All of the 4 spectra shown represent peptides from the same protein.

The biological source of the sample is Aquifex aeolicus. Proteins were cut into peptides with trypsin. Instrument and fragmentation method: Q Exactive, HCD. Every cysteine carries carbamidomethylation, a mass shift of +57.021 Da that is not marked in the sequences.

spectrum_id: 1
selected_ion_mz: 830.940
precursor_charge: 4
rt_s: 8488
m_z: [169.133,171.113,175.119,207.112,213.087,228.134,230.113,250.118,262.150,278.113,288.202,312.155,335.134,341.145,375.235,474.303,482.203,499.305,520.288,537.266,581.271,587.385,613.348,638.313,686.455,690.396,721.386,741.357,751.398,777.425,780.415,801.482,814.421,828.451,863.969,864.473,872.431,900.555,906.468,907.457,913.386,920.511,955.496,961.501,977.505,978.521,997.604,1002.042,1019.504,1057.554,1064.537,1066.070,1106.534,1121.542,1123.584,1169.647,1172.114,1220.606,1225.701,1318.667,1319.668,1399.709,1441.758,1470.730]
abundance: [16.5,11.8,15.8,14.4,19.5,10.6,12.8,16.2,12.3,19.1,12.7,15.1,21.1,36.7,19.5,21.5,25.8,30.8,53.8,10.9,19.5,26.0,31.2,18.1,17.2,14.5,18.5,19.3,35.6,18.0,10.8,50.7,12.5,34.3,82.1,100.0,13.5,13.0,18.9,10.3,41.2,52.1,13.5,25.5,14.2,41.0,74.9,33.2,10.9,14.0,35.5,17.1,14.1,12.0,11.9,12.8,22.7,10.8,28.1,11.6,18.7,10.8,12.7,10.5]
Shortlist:
* TPPNVEILNPDQYIATITDPNKELNIEIR: almost certain, 98%
Explained peaks: 864.47 -> b8, 863.97 -> y15^2, 920.51 -> y16^2, 978.52 -> b9, 341.15 -> int. PDQ, 751.40 -> b7, 828.45 -> y14^2, 1002.04 -> y17^2, 613.35 -> y10^2, 961.50 -> b9-NH3, 1172.11 -> y20^2, 213.09 -> int. PD, 1319.67 -> b12+i, 721.39 -> y12^2, 638.31 -> b6, 1066.07 -> y18^2, 175.12 -> y1, 1441.76 -> y12, 288.20 -> y2, 1123.58 -> y19^2, 171.11 -> a2, 1318.67 -> b12, 537.27 -> int. PPNVE, 228.13 -> int. LN

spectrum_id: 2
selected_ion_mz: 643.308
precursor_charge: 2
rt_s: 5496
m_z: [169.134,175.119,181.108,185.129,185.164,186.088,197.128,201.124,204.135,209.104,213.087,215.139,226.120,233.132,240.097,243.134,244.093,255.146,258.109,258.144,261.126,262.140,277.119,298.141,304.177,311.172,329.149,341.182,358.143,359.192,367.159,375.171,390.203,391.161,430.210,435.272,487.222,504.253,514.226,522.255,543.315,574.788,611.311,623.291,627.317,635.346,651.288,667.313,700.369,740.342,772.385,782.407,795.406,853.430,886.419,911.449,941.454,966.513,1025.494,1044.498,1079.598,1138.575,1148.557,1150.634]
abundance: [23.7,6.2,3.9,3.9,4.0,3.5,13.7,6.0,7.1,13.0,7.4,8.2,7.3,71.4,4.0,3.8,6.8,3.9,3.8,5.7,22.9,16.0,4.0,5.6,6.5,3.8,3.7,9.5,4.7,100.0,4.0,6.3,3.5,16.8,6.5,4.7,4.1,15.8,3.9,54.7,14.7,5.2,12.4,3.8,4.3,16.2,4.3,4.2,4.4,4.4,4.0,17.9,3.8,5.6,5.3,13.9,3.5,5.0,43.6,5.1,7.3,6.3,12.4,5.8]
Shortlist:
* M(ox)LNEFIYPDK: almost certain, 99%
Explained peaks: 359.19 -> y3, 233.13 -> a2, 522.26 -> y4, 1025.49 -> y8, 261.13 -> b2, 782.41 -> y6, 391.16 -> int. NEF, 262.14 -> y2, 911.45 -> y7, 197.13 -> b2-CH4SO, 611.31 -> precursor-CH4SO^2, 341.18 -> y3-H2O, 213.09 -> int. PD, 244.09 -> int. NE, 1138.58 -> y9, 375.17 -> b3, 358.14 -> b3-NH3, 700.37 -> b6-CH4SO, 277.12 -> int. EF, 311.17 -> b3-CH4SO, 390.20 -> int. EFI

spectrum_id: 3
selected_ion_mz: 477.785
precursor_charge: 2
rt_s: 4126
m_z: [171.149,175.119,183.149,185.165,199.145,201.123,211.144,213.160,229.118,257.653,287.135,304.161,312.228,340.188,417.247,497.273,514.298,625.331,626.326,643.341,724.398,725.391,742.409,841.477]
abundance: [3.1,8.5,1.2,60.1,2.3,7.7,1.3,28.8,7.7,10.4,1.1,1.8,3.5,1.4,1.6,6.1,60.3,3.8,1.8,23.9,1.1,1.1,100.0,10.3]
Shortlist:
* LVVEPLER: almost certain, 99%
Explained peaks: 742.41 -> y6, 514.30 -> y4, 185.17 -> a2, 213.16 -> b2, 643.34 -> y5, 257.65 -> y4^2, 841.48 -> y7, 175.12 -> y1, 201.12 -> int. VE-CO, 229.12 -> int. VE, 497.27 -> y4-NH3, 625.33 -> y5-H2O, 312.23 -> b3, 171.15 -> int. VV-CO, 199.15 -> int. VV, 304.16 -> y2, 417.25 -> y3, 340.19 -> int. EPL, 211.14 -> int. PL, 183.15 -> int. PL-CO, 287.14 -> y2-NH3, 724.40 -> y6-H2O

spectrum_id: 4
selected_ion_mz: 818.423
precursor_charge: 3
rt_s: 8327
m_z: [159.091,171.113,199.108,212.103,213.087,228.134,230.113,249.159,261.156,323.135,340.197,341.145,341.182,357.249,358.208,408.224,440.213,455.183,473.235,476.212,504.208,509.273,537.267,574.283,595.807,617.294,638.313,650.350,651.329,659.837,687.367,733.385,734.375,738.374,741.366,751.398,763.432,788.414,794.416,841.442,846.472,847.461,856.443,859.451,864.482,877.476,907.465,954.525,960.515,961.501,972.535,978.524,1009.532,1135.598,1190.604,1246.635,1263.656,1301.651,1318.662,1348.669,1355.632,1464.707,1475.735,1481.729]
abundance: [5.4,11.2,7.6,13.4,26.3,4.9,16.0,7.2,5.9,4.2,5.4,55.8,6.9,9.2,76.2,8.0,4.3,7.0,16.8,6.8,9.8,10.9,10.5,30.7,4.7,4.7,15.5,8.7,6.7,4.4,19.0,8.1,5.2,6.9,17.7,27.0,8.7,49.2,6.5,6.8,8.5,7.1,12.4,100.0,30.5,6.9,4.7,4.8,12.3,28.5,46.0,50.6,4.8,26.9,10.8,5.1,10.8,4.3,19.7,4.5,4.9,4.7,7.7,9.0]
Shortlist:
* TPPNVEILNPDQYIATITDPNK: almost certain, 98%
Explained peaks: 859.45 -> y8, 358.21 -> y3, 341.15 -> int. PDQ, 978.52 -> b9, 788.41 -> y7, 972.54 -> y9, 574.28 -> y5, 864.48 -> b8, 961.50 -> b9-NH3, 751.40 -> b7, 1135.60 -> y10, 213.09 -> int. PD, 1318.66 -> b12, 687.37 -> y6, 473.24 -> y4, 638.31 -> b6, 212.10 -> int. PN, 960.52 -> b9-H2O, 171.11 -> a2, 509.27 -> b5, 1190.60 -> b11, 1263.66 -> y11, 537.27 -> int. PPNVE, 504.21 -> int. PDQY, 1481.73 -> b13, 650.35 -> int. PPNVEI, 846.47 -> b8-H2O, 733.39 -> b7-H2O, 408.22 -> int. PPNV, 1475.74 -> y13, 199.11 -> b2, 847.46 -> b8-NH3, 341.18 -> y3-NH3, 738.37 -> y13^2, 841.44 -> y8-H2O, 261.16 -> y2, 340.20 -> y3-H2O, 734.38 -> b7-NH3, 1246.64 -> y11-NH3, 228.13 -> int. LN, 954.53 -> y9-H2O, 617.29 -> int. PDQYI, 1464.71 -> b13-NH3, 440.21 -> int. PNVE

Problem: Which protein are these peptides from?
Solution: DNA-directed RNA polymerase subunit alpha (rpoA, O66483).

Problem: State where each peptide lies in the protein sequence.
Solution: MLNEFIYPDK (1-10), LVVEPLER (23-30), TPPNVEILNPDQYIATITDPNK (115-136), TPPNVEILNPDQYIATITDPNKELNIEIR (115-143).

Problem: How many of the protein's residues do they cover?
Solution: In residues: 47 of 317, or 15%.